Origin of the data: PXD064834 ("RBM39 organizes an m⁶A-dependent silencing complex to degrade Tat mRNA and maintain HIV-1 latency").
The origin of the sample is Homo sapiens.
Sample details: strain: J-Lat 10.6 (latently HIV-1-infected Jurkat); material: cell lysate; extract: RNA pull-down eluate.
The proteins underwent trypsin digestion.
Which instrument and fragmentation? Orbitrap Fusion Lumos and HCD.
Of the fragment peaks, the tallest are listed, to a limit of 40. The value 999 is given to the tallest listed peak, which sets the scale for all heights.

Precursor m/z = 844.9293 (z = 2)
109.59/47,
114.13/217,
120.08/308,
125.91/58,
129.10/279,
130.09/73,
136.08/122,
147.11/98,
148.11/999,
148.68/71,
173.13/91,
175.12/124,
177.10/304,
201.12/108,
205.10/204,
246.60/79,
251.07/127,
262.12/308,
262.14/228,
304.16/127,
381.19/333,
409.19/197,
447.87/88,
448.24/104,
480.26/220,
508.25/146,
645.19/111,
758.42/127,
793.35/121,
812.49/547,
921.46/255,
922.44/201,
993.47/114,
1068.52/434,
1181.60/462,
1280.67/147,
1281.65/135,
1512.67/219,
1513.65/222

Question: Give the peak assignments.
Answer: y1 147.11, y2 262.14, y4 448.24, y7 793.35, y8 921.46, y9 1068.52, y10 1181.60, y11 1280.67, b2 205.10, b3 262.12, b4 409.19, b5 508.25, y1-18 129.10, y1-17 130.09, a2 177.10, a4 381.19, a5 480.26, internal GFV 304.16, F immonium 120.08

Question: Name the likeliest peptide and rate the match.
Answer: GFGFVLFKESESVDK 0.99